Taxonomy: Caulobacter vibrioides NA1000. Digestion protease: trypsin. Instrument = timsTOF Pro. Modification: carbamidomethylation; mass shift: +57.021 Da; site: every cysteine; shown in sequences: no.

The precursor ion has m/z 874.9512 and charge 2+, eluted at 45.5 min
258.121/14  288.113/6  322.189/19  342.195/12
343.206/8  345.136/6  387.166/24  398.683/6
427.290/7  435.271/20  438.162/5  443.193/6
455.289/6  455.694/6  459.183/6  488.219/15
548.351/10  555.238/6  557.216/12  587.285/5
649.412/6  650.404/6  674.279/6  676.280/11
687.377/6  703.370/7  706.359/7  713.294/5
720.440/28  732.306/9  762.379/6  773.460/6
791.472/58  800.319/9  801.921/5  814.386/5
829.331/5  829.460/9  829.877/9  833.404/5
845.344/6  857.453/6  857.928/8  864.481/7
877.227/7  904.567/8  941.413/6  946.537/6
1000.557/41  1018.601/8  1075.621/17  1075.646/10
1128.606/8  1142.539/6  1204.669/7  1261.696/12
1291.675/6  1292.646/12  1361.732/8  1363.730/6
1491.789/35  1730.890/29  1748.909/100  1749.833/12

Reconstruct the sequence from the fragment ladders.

The 2+ precursor at m/z 874.9512 corresponds to a neutral mass of 1747.888 Da.

y ladder (C-terminus first), start = water + proton (19.018):
y2 322.189: +303.171 = a gap that could be F + R
y3 435.271: +113.082 = L/I
y4 548.351: +113.080 = L/I
y5 649.412: +101.061 = T
y6 720.440: +71.028 = A
y7 791.472: +71.032 = A
y8 904.567: +113.095 = L/I
y9 1018.601: +114.034 = N
y10 1075.621: +57.020 = G
y11 1204.669: +129.048 = E
y12 1261.696: +57.027 = G
y14 1491.789: +230.093 = a gap that could be E + T, or M + V
MH+ minus the last y ion: 257.11 = a gap that could be A + W, or E + Q

Starting from a proton (1.007), the b series reads from the N-terminus:
b2 258.121: +257.114 = a gap that could be A + W, or E + Q
b3 387.166: +129.045 = E
b4 488.219: +101.053 = T
b 674.279: +186.060 = a gap that could be W, or A + D, or E + G
b 845.344: +171.065 = a gap that could be G + N

Sequence with mass gaps: {257.114}ETGEGNLAATLL{303.171}. I and L are not distinguished.

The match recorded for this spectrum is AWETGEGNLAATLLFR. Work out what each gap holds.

Gap 257.114 -> AW (257.116)
Gap 303.171 -> FR (303.170)
Whole peptide: calculated 1747.889 Da, measured 1747.888.

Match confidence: 99%
Peak labels:
258.121: b2
322.189: y2
387.166: b3
435.271: y3
488.219: b4
548.351: y4
649.412: y5
674.279: b6
713.294: b7-H2O
720.440: y6
773.460: y7-H2O
791.472: y7
845.344: b8
904.567: y8
941.413: b9-NH3
1018.601: y9
1075.621: y10
1204.669: y11
1261.696: y12
1491.789: y14